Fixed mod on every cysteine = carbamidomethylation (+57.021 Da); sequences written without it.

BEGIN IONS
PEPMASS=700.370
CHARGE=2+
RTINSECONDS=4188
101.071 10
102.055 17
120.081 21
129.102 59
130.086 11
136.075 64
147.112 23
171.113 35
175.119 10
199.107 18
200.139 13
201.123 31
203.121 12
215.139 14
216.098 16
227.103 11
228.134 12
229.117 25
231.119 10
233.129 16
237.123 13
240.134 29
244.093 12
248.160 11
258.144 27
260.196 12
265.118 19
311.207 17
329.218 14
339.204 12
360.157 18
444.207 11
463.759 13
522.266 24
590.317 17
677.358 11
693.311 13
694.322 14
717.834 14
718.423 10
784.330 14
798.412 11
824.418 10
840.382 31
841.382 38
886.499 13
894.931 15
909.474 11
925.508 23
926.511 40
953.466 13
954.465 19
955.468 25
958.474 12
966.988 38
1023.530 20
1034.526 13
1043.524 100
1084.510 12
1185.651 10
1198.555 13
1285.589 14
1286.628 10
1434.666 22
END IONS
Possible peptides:
* IGSVPELEEADLK | 99%
Bond coverage: 6 of 12 | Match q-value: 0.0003 | Observed mass: 1398.725 Da | Order taken from the database: I1-G2, P5-E9, A10-D11
Assignments: 1043.524 y_9; 129.102 y_1-H2O; 171.113 b_2; 240.134 b_3-H2O; 258.144 b_3; 522.266 y_9^2+; 147.112 y_1; 954.465 b_9; 102.055 imm(E); 260.196 y_2; 339.204 b_4-H2O; 130.086 y_1-NH3

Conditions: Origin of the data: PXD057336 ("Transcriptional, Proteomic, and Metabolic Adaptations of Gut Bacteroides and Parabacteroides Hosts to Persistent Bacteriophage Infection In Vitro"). Digestion of the proteins employed trypsin. Fragmentation by HCD; spectra measured on Orbitrap Exploris 480.